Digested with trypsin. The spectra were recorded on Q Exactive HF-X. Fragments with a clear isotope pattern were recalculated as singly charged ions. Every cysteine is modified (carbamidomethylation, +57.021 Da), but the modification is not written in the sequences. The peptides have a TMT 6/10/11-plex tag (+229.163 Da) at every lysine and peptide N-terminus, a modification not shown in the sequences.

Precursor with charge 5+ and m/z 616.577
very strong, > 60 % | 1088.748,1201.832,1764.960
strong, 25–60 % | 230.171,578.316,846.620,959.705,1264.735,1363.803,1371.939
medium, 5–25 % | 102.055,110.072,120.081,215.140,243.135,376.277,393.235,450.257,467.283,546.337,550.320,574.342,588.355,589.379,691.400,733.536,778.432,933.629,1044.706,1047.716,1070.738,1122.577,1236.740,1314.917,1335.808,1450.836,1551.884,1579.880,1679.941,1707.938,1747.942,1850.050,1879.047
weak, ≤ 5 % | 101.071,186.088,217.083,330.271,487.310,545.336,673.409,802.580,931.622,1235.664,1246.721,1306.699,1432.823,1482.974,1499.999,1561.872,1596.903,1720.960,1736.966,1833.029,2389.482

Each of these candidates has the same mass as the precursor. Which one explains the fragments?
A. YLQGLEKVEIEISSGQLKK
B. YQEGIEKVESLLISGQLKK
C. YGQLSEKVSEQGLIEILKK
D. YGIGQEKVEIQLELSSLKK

C.

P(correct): 99%
Fragment assignments: {"y1": 376.277, "y2": 733.536, "y3": 846.620, "y4": 959.705, "y5": 1088.748, "y6": 1201.832, "y7": 1314.917, "y8": 1371.939, "y9": 1499.999, "b1": 393.235, "b2": 450.257, "b3": 578.316, "b4": 691.400, "b5": 778.432, "b7": 1264.735, "b8": 1363.803, "b9": 1450.836, "b10": 1579.880, "b11": 1707.938, "b12": 1764.960, "y5-H2O": 1070.738, "y9-NH3": 1482.974, "b7-H2O": 1246.721, "b9-H2O": 1432.823, "b10-H2O": 1561.872, "b12-NH3": 1747.942, "a3": 550.320, "a7": 1236.740, "a8": 1335.808, "a10": 1551.884, "a11": 1679.941, "a12": 1736.966, "internal-GQ": 186.088, "internal-IE-CO": 215.140, "internal-SE": 217.083, "internal-IE": 243.135, "internal-EK": 487.310, "internal-SEK": 574.342, "internal-SEKV": 673.409, "Q immonium": 101.071, "E immonium": 102.055, "intact tag": 230.171}